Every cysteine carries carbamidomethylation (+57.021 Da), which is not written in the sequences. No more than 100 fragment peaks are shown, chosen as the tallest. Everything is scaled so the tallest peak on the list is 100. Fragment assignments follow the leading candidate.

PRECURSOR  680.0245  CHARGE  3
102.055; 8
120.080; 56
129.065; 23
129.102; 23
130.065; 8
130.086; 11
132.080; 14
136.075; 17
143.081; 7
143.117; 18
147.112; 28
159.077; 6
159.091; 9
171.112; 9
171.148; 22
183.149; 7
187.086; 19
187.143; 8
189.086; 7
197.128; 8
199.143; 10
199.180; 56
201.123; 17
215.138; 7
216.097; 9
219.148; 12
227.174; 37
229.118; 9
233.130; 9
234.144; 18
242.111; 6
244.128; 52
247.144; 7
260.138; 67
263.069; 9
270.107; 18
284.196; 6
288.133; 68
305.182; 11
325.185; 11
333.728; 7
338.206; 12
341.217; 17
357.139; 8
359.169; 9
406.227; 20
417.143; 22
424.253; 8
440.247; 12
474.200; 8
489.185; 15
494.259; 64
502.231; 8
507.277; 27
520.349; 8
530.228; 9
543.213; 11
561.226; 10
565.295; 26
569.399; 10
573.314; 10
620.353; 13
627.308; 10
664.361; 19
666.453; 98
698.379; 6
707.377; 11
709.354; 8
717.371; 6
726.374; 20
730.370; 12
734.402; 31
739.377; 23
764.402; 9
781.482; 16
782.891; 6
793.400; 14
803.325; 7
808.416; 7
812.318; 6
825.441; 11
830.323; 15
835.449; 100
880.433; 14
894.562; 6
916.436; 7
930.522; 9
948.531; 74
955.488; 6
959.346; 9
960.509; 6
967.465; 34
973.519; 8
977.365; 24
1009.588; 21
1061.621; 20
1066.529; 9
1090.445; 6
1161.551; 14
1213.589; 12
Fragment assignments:
147.112 → y1
234.144 → y2
494.259 → y4
565.295 → y5
664.361 → y6
793.400 → y7
880.433 → y8
967.465 → y9
1066.529 → y10
1213.589 → y11
189.086 → b2
627.308 → b6
726.374 → b7
825.441 → b8
129.102 → y1-18
130.086 → y1-17
709.354 → b7-17
808.416 → b8-17
955.488 → b9-17
698.379 → a7
325.185 → internal NPI
424.253 → internal PINV
102.055 → imm(E)
120.080 → imm(F)
136.075 → imm(Y)
Best hit: TSNPINVVFVSSEVAPYSK (very strong)
Elemental formula: C92H144N22O30; Calculated monoisotopic mass: 2037.0419 Da; Bonds covered: 13 of 18; Precursor neutral mass: 2037.052 Da
Likely interfering peptide: TWADSPGDM(+15.99)ILTNLTTGTK, charge 3, m/z 680.00; its peaks: b2 288.133, y3 305.182, b3 359.169, y4 406.227, y5 507.277, b5 561.226, y7 734.402, b8 830.323, y8 835.449, y9 948.531, b9 977.365, y10 1061.621, b10 1090.445

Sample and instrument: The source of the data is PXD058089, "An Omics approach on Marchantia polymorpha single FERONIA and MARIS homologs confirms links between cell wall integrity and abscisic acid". The material is from Marchantia polymorpha. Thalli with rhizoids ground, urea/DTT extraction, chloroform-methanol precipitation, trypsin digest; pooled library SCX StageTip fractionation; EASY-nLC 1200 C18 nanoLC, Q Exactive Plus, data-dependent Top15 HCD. Proteolysis: trypsin. For these measurements the instrument was Q Exactive Plus and fragmentation was done by HCD.